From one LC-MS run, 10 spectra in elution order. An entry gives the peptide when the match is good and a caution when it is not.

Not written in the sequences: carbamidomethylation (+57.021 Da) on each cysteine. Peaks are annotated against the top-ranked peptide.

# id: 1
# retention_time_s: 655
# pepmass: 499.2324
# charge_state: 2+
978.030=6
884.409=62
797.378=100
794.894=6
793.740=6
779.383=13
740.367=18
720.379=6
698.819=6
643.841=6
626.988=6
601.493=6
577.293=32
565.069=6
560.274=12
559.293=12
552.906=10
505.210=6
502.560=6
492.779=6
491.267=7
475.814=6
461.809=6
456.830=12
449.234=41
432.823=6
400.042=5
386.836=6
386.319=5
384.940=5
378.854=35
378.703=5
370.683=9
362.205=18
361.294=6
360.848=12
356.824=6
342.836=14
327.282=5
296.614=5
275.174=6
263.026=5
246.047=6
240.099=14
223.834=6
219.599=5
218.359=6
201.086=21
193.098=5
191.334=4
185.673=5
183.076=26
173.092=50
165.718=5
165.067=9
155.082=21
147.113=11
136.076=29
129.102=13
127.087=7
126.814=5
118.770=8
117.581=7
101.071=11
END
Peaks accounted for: 147.113 -> y1+ +K, 275.174 -> y2+ +Q, 362.205 -> y3+ +S, 449.234 -> y4+ +S, 577.293 -> y5+ +Q, 740.367 -> y6+ +Y, 370.683 -> y6++, 797.378 -> y7+ +G, 884.409 -> y8+ +S, 201.086 -> b2+ +(ac)-AS, 129.102 -> y1-H2O+, 559.293 -> y5-H2O+, 560.274 -> y5-NH3+, 779.383 -> y7-H2O+, 183.076 -> b2-H2O+, 240.099 -> b3-H2O+, 173.092 -> a2+, 101.071 -> imm. Q, 136.076 -> imm. Y
Candidates: {"(ac)-ASGYQSSQK": "99%"}
Mass error: -1.0 ppm
Cleavages seen: 8 of 8
Protein: Hepatoma-derived growth factor (HDGF, P51858)
Residues: 97-105
Residues the ladder does not order: none

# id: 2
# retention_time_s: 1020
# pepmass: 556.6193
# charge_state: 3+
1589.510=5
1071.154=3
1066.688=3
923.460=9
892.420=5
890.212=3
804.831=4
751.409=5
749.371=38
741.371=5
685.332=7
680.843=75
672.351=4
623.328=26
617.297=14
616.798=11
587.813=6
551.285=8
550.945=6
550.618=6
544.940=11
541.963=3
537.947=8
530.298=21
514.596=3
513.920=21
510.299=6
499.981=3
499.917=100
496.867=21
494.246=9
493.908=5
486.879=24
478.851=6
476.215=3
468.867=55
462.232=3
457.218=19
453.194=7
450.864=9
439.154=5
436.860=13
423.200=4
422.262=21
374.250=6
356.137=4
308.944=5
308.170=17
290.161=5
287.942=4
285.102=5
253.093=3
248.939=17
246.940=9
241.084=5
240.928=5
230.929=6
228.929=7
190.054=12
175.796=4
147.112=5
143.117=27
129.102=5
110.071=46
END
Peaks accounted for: 147.112 -> y1+ +K, 374.250 -> y3+ +AR, 422.262 -> y7++, 530.298 -> y9++ +SE, 587.813 -> y10++ +D, 623.328 -> y11++ +A, 680.843 -> y12++ +D, 749.371 -> y13++ +H, 499.917 -> y13+++, 308.170 -> b3+ +GIH, 423.200 -> b4+ +D, 129.102 -> y1-H2O+, 290.161 -> b3-H2O+, 143.117 -> a2+, 550.618 -> p-H2O+++, 550.945 -> p-NH3+++, 439.154 -> HDAD internal, 110.071 -> imm. H
Candidates: {"GIHDADSEARIEARK": "99%"}
Mass error: -1.6 ppm
Cleavages seen: 8 of 14
Protein: CLIP-associating protein 1 (CLASP1, Q7Z460)
Residues: 494-508
Residues the ladder does not order: G1-I2, S7-E8, A9-E12, A13-R14

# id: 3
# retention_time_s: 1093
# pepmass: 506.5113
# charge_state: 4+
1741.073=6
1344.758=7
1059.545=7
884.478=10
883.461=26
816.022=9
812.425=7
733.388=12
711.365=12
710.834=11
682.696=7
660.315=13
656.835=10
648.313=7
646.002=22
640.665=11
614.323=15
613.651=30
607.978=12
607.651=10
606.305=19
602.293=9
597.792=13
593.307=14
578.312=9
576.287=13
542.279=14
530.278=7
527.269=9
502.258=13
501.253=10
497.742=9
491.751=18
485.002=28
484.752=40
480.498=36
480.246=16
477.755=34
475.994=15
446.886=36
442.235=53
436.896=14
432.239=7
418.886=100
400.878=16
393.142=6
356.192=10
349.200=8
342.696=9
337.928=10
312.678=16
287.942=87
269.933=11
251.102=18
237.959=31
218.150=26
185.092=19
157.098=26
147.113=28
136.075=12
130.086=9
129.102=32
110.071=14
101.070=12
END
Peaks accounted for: 147.113 -> y1+ +K, 218.150 -> y2+ +A, 883.461 -> y8+, 442.235 -> y8++, 477.755 -> y9++ +A, 542.279 -> y10++ +E, 606.305 -> y11++ +Q, 656.835 -> y12++ +T, 613.651 -> y16+++, 646.002 -> y17+++ +P, 484.752 -> y17++++, 185.092 -> b2+ +SP, 356.192 -> b6++, 812.425 -> b7+ +T, 129.102 -> y1-H2O+, 130.086 -> y1-NH3+, 614.323 -> y5-H2O+, 597.792 -> y11-NH3++, 648.313 -> y12-NH3++, 157.098 -> a2+, 502.258 -> p-NH3++++, 101.070 -> imm. Q, 485.002 -> y17++++ isotope
Candidates: {"SPLRQETQEAPGPREEAK": "99%"}
Mass error: +1.5 ppm
Cleavages seen: 9 of 17
Protein: Cell growth regulator with EF hand domain protein 1 (CGREF1, Q99674)
Residues: 175-192
Residues the ladder does not order: L3-E6, P11-E16

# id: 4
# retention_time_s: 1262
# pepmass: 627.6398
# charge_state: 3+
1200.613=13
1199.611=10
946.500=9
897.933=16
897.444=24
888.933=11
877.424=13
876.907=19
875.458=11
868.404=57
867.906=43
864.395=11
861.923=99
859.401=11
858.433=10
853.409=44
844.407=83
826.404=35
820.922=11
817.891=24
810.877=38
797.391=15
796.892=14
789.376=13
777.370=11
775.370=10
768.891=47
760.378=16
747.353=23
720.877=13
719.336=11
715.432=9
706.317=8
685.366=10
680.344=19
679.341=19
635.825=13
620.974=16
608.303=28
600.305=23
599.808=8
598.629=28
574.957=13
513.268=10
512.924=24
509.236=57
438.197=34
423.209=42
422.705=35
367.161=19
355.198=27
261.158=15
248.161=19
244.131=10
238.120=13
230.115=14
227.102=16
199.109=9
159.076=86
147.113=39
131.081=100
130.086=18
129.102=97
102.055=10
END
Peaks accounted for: 147.113 -> y1+ +K, 261.158 -> y2+ +N, 131.081 -> y2++, 715.432 -> y6+, 875.458 -> y7+ +C, 946.500 -> y8+ +A, 768.891 -> y13++, 826.404 -> y14++ +D, 861.923 -> y15++ +A, 574.957 -> y15+++, 897.444 -> y16++ +A, 598.629 -> y16+++, 159.076 -> b2+ +SA, 230.115 -> b3+ +A, 864.395 -> b8+, 775.370 -> b14++, 810.877 -> b15++ +A, 867.906 -> b16++ +N, 129.102 -> y1-H2O+, 130.086 -> y1-NH3+, 244.131 -> y2-NH3+, 858.433 -> y7-NH3+, 760.378 -> y13-NH3++, 817.891 -> y14-NH3++, 853.409 -> y15-NH3++, 888.933 -> y16-NH3++, 859.401 -> b16-NH3++, 102.055 -> imm. E, 868.404 -> b16++ isotope
Candidates: {"SAADARYEAACNRLANK": "99%"}
Mass error: +0.9 ppm
Cleavages seen: 11 of 16
Protein: Integrin-linked kinase-associated serine/threonine phosphatase 2C (ILKAP, Q9H0C8)
Residues: 357-373
Residues the ladder does not order: A5-E8, N12-L14

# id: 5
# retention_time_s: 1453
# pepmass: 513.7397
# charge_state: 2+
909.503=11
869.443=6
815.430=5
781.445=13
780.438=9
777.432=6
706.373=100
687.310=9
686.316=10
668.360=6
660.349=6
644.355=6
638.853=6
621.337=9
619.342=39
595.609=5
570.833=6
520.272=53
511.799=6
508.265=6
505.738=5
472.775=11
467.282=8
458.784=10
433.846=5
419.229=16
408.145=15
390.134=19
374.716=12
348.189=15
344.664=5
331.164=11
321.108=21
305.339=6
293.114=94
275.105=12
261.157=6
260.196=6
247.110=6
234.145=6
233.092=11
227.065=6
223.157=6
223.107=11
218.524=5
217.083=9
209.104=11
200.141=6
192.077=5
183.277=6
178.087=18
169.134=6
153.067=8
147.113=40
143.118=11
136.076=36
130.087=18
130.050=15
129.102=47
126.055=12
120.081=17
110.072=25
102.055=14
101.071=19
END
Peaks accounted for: 147.113 -> y1+ +K, 234.145 -> y2+ +S, 348.189 -> y3+ +N, 419.229 -> y4+ +A, 520.272 -> y5+ +T, 619.342 -> y6+ +V, 706.373 -> y7+ +S, 869.443 -> y8+ +Y, 321.108 -> b2+ +(ac)-DY, 408.145 -> b3+ +S, 129.102 -> y1-H2O+, 130.087 -> y1-NH3+, 331.164 -> y3-NH3+, 390.134 -> b3-H2O+, 130.050 -> a1+, 293.114 -> a2+, 136.076 -> imm. Y
Candidates: {"(ac)-DYSVTANSK": "99%"}
Mass error: -1.7 ppm
Cleavages seen: 8 of 8
Protein: L-lactate dehydrogenase B chain (LDHB, P07195)
Residues: 83-91
Residues the ladder does not order: none

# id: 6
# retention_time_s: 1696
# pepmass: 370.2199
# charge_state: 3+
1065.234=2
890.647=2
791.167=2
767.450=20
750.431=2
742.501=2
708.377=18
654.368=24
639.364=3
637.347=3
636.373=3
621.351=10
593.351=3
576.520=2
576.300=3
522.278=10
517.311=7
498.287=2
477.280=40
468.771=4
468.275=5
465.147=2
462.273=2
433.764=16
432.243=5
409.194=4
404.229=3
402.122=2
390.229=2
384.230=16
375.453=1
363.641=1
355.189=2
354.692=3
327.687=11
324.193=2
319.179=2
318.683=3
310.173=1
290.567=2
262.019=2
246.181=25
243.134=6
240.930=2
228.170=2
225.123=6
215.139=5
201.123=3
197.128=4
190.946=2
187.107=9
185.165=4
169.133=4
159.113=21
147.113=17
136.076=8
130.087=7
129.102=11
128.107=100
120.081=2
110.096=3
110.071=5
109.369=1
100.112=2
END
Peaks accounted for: 147.113 -> y1+ +K, 246.181 -> y2+ +V, 517.311 -> y4+ +RD, 654.368 -> y5+ +H, 327.687 -> y5++, 767.450 -> y6+ +I, 384.230 -> y6++, 433.764 -> y7++ +V, 477.280 -> y8++ +S, 243.134 -> b2+ +(ac)-LS, 432.243 -> b7++, 129.102 -> y1-H2O+, 130.087 -> y1-NH3+, 228.170 -> y2-H2O+, 637.347 -> y5-NH3+, 318.683 -> y5-H2O++, 750.431 -> y6-NH3+, 468.275 -> y8-H2O++, 468.771 -> y8-NH3++, 225.123 -> b2-H2O+, 324.193 -> b3-H2O+, 128.107 -> a1+, 215.139 -> a2+, 159.113 -> SV-CO internal, 187.107 -> SV internal, 409.194 -> HRD internal, 522.278 -> IHRD internal, 110.071 -> imm. H
Candidates: {"(ac)-LSVIHRDVK": "99%"}
Mass error: -2.0 ppm
Cleavages seen: 7 of 8
Residues the ladder does not order: R6-D7

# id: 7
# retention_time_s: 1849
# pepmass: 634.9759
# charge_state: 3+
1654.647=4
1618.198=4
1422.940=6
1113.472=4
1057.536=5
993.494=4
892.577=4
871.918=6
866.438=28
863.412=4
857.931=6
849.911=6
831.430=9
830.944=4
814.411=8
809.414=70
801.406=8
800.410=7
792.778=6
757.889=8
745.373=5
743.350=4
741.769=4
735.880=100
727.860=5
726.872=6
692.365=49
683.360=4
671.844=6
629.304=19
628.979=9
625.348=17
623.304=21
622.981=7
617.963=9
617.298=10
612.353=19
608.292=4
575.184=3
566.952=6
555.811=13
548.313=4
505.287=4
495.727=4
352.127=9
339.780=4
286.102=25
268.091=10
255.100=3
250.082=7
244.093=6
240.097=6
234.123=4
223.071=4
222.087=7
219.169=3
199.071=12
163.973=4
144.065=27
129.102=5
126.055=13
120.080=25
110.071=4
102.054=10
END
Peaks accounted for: 625.348 -> y5+, 505.287 -> y8++ +RLD, 555.811 -> y9++ +T, 612.353 -> y10++ +L, 692.365 -> y11++ +C, 735.880 -> y12++ +S, 809.414 -> y13++ +F, 866.438 -> y14++ +N, 286.102 -> b2+ +(ac)-EN, 129.102 -> y1-H2O+, 683.360 -> y11-H2O++, 726.872 -> y12-H2O++, 800.410 -> y13-H2O++, 857.931 -> y14-NH3++, 268.091 -> b2-H2O+, 144.065 -> a1+, 628.979 -> p-H2O+++, 629.304 -> p-NH3+++, 102.054 -> imm. E, 110.071 -> imm. H, 120.080 -> imm. F
Candidates: {"(ac)-ENFSCLTRLDHNRAK": "99%"}
Mass error: -5.6 ppm
Cleavages seen: 8 of 14
Protein: Malate dehydrogenase, cytoplasmic (MDH1, P40925)
Residues: 150-164
Residues the ladder does not order: R8-D10, H11-K15

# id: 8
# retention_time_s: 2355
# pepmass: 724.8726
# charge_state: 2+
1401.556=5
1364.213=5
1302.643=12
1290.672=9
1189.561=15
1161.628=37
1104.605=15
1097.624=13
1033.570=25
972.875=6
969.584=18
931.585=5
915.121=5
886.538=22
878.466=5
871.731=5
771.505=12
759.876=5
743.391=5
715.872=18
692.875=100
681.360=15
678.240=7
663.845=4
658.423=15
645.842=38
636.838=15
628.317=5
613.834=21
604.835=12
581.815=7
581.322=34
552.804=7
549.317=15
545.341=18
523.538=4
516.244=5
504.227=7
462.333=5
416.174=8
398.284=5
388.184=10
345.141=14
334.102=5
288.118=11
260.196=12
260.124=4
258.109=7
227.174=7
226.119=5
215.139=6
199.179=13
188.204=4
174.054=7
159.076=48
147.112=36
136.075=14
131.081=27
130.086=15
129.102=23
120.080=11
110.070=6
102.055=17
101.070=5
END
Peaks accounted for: 147.112 -> y1+ +K, 260.196 -> y2+ +L, 545.341 -> y4+ +RE, 658.423 -> y5+ +L, 771.505 -> y6+ +L, 886.538 -> y7+ +D, 1033.570 -> y8+ +M(ox), 1104.605 -> y9+ +A, 552.804 -> y9++, 1161.628 -> y10+ +G, 581.322 -> y10++, 1290.672 -> y11+ +E, 645.842 -> y11++, 681.360 -> y12++ +A, 159.076 -> b2+ +SA, 288.118 -> b3+ +E, 345.141 -> b4+ +G, 416.174 -> b5+ +A, 678.240 -> b7+ +M(ox)D, 1189.561 -> b11+, 1302.643 -> b12+ +L, 129.102 -> y1-H2O+, 130.086 -> y1-NH3+, 1097.624 -> y10-CH4SO+, 549.317 -> y10-CH4SO++, 636.838 -> y11-H2O++, 131.081 -> a2+, 260.124 -> a3+, 388.184 -> a5+, 692.875 -> p-CH4SO++, 715.872 -> p-H2O++, 199.179 -> LL-CO internal, 227.174 -> LL internal, 258.109 -> AEG internal, 102.055 -> imm. E
Candidates: {"SAEGAM(ox)DLLRELK": "99%"}
Mass error: -2.4 ppm
Cleavages seen: 11 of 12
Protein: Transcription elongation factor A protein 2 (TCEA2, Q15560)
Residues: 23-35
Residues the ladder does not order: R10-E11

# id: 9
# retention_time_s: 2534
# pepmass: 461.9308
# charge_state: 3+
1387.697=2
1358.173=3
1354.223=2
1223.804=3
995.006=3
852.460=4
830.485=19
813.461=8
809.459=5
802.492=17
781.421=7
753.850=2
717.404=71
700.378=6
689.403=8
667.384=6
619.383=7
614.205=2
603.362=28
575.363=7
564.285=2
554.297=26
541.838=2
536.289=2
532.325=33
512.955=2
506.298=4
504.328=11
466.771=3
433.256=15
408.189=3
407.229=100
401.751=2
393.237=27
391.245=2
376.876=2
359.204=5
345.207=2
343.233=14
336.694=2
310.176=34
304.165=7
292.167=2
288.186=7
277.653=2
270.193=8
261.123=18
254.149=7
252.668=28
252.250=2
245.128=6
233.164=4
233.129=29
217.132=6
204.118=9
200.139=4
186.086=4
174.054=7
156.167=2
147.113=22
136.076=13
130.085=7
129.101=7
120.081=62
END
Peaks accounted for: 147.113 -> y1+ +K, 310.176 -> y2+ +Y, 407.229 -> y3+ +P, 204.118 -> y3++, 554.297 -> y4+ +F, 277.653 -> y4++, 667.384 -> y5+ +I, 781.421 -> y6+ +N, 852.460 -> y7+ +A, 270.193 -> b2+ +LR, 433.256 -> b3+ +Y, 217.132 -> b3++, 532.325 -> b4+ +V, 603.362 -> b5+ +A, 717.404 -> b6+ +N, 359.204 -> b6++, 830.485 -> b7+ +I, 129.101 -> y1-H2O+, 130.085 -> y1-NH3+, 292.167 -> y2-H2O+, 536.289 -> y4-H2O+, 700.378 -> b6-NH3+, 813.461 -> b7-NH3+, 504.328 -> a4+, 575.363 -> a5+, 802.492 -> a7+, 186.086 -> AN internal, 233.129 -> PY-CO internal, 245.128 -> FP internal, 261.123 -> PY internal, 408.189 -> FPY internal, 120.081 -> imm. F, 136.076 -> imm. Y
Candidates: {"LRYVANIFPYK": "50%", "LRYVANLFPYK": "50%"}
Mass alone cannot separate the I and L versions.

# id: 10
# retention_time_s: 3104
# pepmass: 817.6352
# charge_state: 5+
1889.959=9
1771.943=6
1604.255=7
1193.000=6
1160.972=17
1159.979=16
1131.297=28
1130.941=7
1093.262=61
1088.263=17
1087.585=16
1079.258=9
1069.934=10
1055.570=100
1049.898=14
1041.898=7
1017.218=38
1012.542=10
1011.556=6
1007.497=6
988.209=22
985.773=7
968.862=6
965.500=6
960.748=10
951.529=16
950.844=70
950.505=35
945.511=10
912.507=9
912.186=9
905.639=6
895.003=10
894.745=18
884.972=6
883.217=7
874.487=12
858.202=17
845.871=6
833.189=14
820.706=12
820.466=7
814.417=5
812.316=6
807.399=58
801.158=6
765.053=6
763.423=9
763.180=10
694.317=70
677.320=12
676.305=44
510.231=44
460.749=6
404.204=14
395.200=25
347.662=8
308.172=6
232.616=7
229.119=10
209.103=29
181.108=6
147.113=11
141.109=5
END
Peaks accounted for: 147.113 -> y1+ +K, 874.487 -> y22+++, 912.186 -> y23+++ +L, 950.505 -> y24+++ +D, 988.209 -> y25+++ +L, 1017.218 -> y26+++ +S, 1055.570 -> y27+++ +D, 1093.262 -> y28+++ +L, 1130.941 -> y29+++ +I, 1159.979 -> y30+++ +S, 209.103 -> b2+ +HA, 308.172 -> b3+ +V, 395.200 -> b4+ +S, 510.231 -> b5+ +D, 694.317 -> b7+ +PS, 347.662 -> b7++, 807.399 -> b8+ +I, 404.204 -> b8++, 460.749 -> b9++ +L, 1771.943 -> b31++, 676.305 -> b7-H2O+, 181.108 -> a2+, 229.119 -> LD internal, 950.844 -> y24+++ isotope
Candidates: {"HAVSDPSILDSLDLNEDEREVLINNINRRLTPQAVK": "90%"}
Mass error: +1.2 ppm
Cleavages seen: 15 of 35
Protein: Eukaryotic translation initiation factor 2 subunit 1 (EIF2S1, P05198)
Residues: 155-190
Residues the ladder does not order: H1-A2, N15-T31, P32-V35

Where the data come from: Sampled organism(s): Homo sapiens. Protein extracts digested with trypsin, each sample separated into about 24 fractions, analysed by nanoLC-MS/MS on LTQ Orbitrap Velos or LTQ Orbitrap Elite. The digest was prepared with trypsin. Fragmentation mode: HCD.